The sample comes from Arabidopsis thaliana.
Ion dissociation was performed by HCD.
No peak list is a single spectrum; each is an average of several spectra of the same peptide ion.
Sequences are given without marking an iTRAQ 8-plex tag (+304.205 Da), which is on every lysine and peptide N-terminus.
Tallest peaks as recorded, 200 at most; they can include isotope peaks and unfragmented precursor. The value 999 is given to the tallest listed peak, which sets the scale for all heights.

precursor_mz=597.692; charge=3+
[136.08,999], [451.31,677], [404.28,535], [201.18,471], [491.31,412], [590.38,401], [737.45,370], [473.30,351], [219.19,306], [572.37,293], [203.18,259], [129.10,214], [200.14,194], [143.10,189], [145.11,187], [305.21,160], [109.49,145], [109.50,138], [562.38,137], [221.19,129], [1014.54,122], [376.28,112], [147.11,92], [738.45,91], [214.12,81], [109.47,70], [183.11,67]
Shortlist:
* VSVFYGGVNIK	confident, 99%
Modifications: only the fixed ones | Calculated monoisotopic mass: 1790.0552 Da | Share of listed intensity explained: 66% | Backbone bonds with an ion: 6 of 10
Identified fragments: 451.31 y1+, 404.28 b1+, 491.31 b2+, 590.38 b3+, 737.45 b4+, 1014.54 b7+, 473.30 b2-H2O+, 572.37 b3-H2O+, 376.28 a1+, 562.38 a3+, 214.12 internal VN, 136.08 imm Y, 305.21 intact tag, 738.45 b4+ isotope